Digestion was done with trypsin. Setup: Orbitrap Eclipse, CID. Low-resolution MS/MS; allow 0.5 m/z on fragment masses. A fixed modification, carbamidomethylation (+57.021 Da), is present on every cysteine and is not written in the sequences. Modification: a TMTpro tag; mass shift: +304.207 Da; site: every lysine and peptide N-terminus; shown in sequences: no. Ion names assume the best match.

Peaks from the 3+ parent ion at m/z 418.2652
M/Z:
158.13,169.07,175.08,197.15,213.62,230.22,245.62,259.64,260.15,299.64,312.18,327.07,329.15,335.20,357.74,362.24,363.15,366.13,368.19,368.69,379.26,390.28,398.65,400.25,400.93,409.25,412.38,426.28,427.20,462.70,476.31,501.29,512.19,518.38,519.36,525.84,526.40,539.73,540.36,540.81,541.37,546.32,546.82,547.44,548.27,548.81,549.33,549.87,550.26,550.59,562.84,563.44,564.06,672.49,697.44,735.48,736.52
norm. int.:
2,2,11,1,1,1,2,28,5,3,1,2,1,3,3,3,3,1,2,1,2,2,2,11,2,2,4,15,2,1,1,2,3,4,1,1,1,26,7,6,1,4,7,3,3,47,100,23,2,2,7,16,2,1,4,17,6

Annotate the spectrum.
175.08 -> y1 +R | 426.28 -> y4 +PPG | 735.48 -> y7 +PVL | 368.19 -> y7^2 | 362.24 -> b1 +G | 518.38 -> b2 +R | 259.64 -> b2^2 | 357.74 -> b4^2 +PV | 539.73 -> b8^2 | 409.25 -> y4-NH3 | 501.29 -> b2-NH3 | 697.44 -> b4-NH3 | 427.20 -> y4 13C | 519.36 -> b2 13C | 736.52 -> y7 13C

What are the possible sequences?
- GRPVLPPGR - 0.99

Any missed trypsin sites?
None.

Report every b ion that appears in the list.
b1, b2, b4 and b8.